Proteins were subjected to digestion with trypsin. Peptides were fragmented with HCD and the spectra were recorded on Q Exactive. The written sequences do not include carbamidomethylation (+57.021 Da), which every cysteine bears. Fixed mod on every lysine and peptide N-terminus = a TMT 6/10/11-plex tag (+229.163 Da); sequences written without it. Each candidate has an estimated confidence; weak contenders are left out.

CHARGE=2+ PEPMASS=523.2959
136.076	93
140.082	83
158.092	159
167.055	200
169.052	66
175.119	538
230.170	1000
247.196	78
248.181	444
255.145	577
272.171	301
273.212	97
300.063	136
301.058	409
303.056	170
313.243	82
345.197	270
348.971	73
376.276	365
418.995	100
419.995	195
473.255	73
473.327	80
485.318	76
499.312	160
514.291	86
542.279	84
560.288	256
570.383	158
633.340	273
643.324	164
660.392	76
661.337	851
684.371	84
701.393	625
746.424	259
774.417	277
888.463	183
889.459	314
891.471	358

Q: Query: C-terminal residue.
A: Arginine, i.e. R.

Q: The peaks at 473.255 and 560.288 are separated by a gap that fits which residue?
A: The difference is 87.033, which corresponds to serine (S), residue mass 87.032.

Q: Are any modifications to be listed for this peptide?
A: Negative.

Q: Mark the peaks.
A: 230.17 -> intact tag; 661.34 -> b4; 701.39 -> y6; 255.15 -> y2-NH3; 175.12 -> y1; 272.17 -> y2; 774.42 -> b5; 633.34 -> a4; 345.20 -> b1; 746.42 -> a5; 560.29 -> b3; 643.32 -> b4-H2O; 158.09 -> y1-NH3; 514.29 -> p-H2O 2+; 542.28 -> b3-H2O; 684.37 -> y6-NH3; 473.26 -> b2

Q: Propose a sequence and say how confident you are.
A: DQSTIPR
P(correct): 0.99

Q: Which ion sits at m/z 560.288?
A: What appears at m/z 560.288 is b3, namely the first 3 residues (DQS), charge 1+.